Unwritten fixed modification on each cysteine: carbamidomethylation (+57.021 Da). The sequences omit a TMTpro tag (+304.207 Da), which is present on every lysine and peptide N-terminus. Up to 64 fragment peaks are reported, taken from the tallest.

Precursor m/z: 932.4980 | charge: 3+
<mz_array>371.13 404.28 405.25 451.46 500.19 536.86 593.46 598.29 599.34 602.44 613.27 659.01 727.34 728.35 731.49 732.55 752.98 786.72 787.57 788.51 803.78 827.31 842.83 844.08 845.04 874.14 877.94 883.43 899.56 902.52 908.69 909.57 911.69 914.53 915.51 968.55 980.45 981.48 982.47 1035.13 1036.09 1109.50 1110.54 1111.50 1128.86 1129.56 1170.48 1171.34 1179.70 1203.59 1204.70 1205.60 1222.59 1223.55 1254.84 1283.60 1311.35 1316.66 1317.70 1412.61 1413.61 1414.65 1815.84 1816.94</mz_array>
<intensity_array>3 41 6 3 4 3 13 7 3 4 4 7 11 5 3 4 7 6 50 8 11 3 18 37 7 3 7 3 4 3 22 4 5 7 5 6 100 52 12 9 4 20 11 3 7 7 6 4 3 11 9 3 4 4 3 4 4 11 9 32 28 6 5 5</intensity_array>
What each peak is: 598.29 (y4) | 727.34 (y5 +E) | 883.43 (y7 +GV) | 980.45 (y8 +P) | 1109.50 (y9 +E) | 1222.59 (y10 +L) | 404.28 (b1 +V) | 902.52 (b6) | 1203.59 (b9 +STI) | 1316.66 (b10 +I) | 787.57 (b12(2+) +QE) | 844.08 (b13(2+) +L) | 1815.84 (b14 +E) | 908.69 (b14(2+)) | 1035.13 (b17(2+) +PGV) | 1254.84 (b20(2+) +EYF) | 1311.35 (b21(2+) +I) | 731.49 (y12-18(2+)) | 899.56 (b14-18(2+)) | 405.25 (b1 isotope) | 599.34 (y4 isotope) | 728.35 (y5 isotope) | 981.48 (y8 isotope) | 1110.54 (y9 isotope) | 1204.70 (b9 isotope) | 1223.55 (y10 isotope) | 1317.70 (b10 isotope) | 1816.94 (b14 isotope)
What it could be: {"VPGDQTSTIIQELEPGVEYFIR": "very likely, 90%"}
Elemental formula: C120[13C]7H200N28[15N]2O40
Precursor mass error: +0.3 ppm
From protein: Tenascin (TNC, P24821)
Position in protein: 670-691
Protein's organism: Homo sapiens
Order not fixed by the main ion series: P2-T6, S7-I9, Q11-E12, G16-V17, Y19-F20

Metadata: This sample is of Homo sapiens origin. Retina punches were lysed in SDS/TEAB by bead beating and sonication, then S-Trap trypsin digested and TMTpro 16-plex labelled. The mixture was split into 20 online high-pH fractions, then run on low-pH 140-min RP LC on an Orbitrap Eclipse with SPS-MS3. The sample: material: retina (macular punch inferior to fovea); mixed in multiplex: post-mortem interval 12 h and 18 h, 7 donors; fraction: high pH fraction 24% acetonitrile. Digestion enzyme: trypsin. Fragment spectra were generated by CID and measured on Orbitrap Eclipse. Low-resolution MS/MS; allow 0.5 m/z on fragment masses.